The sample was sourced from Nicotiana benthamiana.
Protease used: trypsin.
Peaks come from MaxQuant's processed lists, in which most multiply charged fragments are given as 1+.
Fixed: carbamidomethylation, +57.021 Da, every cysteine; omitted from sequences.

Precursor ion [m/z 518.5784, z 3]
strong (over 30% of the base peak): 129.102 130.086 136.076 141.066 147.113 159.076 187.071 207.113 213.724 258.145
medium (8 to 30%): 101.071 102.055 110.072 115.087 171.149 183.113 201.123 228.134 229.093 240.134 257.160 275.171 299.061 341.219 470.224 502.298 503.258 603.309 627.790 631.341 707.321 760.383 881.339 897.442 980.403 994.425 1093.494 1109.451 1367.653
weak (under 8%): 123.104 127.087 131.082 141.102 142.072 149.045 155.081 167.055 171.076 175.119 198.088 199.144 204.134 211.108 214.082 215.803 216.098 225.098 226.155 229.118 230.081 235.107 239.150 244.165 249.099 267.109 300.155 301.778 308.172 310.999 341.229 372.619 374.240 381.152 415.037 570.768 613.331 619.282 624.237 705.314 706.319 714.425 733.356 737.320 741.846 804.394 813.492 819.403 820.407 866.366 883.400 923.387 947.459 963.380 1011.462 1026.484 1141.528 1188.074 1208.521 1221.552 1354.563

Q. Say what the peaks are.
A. y1 (147.113) | y2 (275.171) | y3 (374.240) | y5 (502.298) | y6 (631.341) | y7 (760.383) | y8 (897.442) | y9 (1026.484) | y10²⁺ (570.768) | y11²⁺ (627.790) | y12 (1367.653) | y13²⁺ (741.846) | b2 (187.071) | b3 (300.155) | b8 (923.387) | b10 (1109.451) | y1-H2O (129.102) | y1-NH3 (130.086) | y2-H2O (257.160) | y2-NH3 (258.145) | y6-H2O (613.331) | y11-NH3²⁺ (619.282) | a2 (159.076) | internal GAV (228.134) | internal NEH (381.152) | immonium Q (101.071) | immonium E (102.055) | immonium H (110.072)

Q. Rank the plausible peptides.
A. ADLNNEHEEGAVQK (high, 99%)

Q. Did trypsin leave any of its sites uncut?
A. It has none.

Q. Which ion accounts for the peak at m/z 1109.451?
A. m/z 1109.451, ion b10, the first 10 residues (ADLNNEHEEG), charge 1+.

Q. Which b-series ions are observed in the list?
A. b2, b3, b8 and b10.